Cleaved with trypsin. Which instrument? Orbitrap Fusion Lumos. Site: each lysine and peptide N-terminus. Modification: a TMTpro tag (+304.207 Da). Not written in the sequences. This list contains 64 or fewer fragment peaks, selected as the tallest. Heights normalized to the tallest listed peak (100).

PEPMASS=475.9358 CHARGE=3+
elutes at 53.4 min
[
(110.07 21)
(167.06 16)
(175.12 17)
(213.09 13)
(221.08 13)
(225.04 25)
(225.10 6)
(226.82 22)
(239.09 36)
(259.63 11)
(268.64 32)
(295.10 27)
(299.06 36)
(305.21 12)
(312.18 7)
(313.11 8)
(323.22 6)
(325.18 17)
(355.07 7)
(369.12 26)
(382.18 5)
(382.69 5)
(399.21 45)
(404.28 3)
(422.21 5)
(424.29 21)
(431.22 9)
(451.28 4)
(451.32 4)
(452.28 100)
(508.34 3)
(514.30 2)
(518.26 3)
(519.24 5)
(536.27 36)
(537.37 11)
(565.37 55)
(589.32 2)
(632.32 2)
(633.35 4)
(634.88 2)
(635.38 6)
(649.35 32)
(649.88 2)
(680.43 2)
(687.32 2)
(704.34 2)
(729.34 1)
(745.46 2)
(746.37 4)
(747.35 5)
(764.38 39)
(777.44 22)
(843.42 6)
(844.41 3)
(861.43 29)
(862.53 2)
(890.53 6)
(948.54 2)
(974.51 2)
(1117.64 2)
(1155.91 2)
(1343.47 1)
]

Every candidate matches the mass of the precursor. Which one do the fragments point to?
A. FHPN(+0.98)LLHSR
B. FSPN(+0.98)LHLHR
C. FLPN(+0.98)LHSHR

The answer is C. Matching the b and y ions to the spectrum gives 5 for A, 4 for B and 17 for C.

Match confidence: secure
Ion assignments: y1 at 175.12 | y2 at 312.18 | y3 at 399.21 | y4 at 536.27 | y4++ at 268.64 | y5 at 649.35 | y5++ at 325.18 | y6 at 764.38 | y6++ at 382.69 | y7 at 861.43 | y7++ at 431.22 | y8 at 974.51 | b1 at 452.28 | b2 at 565.37 | b4 at 777.44 | b5 at 890.53 | b6++ at 514.30 | y3-NH3 at 382.18 | y4-H2O at 518.26 | y4-NH3 at 519.24 | y4-H2O++ at 259.63 | y5-NH3 at 632.32 | y6-H2O at 746.37 | y6-NH3 at 747.35 | y7-H2O at 843.42 | y7-NH3 at 844.41 | y7-H2O++ at 422.21 | a1 at 424.29 | a2 at 537.37 | a5 at 862.53 | internal-PN(+0.98) at 213.09 | internal-HS at 225.10 | internal-PN(+0.98)LHSH at 687.32 | imm. H at 110.07 | tag ion at 305.21